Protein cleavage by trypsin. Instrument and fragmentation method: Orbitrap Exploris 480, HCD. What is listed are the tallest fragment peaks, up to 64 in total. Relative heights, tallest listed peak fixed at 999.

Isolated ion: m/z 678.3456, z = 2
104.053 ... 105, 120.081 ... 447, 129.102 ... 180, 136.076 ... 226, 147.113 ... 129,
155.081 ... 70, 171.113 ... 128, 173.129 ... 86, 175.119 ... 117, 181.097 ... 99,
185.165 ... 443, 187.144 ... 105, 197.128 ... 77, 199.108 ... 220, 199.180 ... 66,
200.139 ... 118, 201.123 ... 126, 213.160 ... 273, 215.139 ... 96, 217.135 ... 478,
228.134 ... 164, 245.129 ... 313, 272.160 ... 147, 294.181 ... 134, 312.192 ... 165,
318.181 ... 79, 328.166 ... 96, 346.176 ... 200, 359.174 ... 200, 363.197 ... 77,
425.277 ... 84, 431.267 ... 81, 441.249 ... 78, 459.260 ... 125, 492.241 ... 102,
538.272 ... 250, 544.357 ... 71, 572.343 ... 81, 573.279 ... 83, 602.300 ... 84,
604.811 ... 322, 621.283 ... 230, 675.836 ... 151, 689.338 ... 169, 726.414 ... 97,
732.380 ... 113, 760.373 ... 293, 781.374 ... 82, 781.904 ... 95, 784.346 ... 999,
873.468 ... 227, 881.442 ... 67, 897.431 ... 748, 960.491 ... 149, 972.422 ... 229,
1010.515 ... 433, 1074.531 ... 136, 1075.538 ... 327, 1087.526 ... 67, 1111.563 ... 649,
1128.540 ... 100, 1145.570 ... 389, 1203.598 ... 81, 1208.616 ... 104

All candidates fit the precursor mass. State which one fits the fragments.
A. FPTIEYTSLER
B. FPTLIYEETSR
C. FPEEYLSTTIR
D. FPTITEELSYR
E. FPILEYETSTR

B, peptide FPTLIYEETSR.

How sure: firm, 99%
Peak annotations: F immonium at 120.08; Y immonium at 136.08; PT-CO internal at 171.11; y1 at 175.12; PT-H2O internal at 181.10; TL-CO internal at 187.14; TL-H2O internal at 197.13; PT internal at 199.11; TL internal at 215.14; a2 at 217.14; b2 at 245.13; PTL-H2O internal at 294.18; PTL internal at 312.19; a3 at 318.18; b3-H2O at 328.17; b3 at 346.18; y3 at 363.20; PTLI internal at 425.28; a4 at 431.27; b4-H2O at 441.25; b4 at 459.26; y4 at 492.24; b5 at 572.34; y10^2+ at 604.81; y5 at 621.28; y6 at 784.35; y7 at 897.43; y8 at 1010.52; y9 at 1111.56; y10 at 1208.62